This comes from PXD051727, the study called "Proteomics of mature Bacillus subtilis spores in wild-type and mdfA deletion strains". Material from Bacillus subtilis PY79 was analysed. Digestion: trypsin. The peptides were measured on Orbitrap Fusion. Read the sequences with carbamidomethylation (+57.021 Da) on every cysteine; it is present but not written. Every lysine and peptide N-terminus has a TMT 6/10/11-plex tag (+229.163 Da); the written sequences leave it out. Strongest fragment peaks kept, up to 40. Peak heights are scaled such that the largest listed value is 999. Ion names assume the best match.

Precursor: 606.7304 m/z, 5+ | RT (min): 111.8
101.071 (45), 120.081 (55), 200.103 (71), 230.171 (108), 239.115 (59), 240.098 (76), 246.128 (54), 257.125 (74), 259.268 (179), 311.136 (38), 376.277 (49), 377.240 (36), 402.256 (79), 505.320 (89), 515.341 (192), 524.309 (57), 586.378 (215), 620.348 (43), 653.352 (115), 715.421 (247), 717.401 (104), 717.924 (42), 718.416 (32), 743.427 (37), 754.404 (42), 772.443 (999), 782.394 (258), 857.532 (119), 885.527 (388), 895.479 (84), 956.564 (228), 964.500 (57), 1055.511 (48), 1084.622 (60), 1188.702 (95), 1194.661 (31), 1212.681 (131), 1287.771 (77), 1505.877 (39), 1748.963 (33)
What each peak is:
y1	376.277
y2	505.320
y3	620.348
y4	717.401
y6	1188.702
y7	1287.771
y8 2+	717.924
y9	1505.877
y11	1748.963
b1	377.240
b2	524.309
b3	653.352
b4	782.394
b5	895.479
b6	1055.511
a4	754.404
imm. Q	101.071
imm. F	120.081
whole tag	230.171
Best candidate: FFEEICLLDQAFVKNPDEK (99%)
Modified residues: only the fixed ones; Elemental formula: C131[13C]12H220N27[15N]3O39S; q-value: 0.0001; Taxon: Bacillus subtilis; Order taken from the database: D9-Q10, K14-N15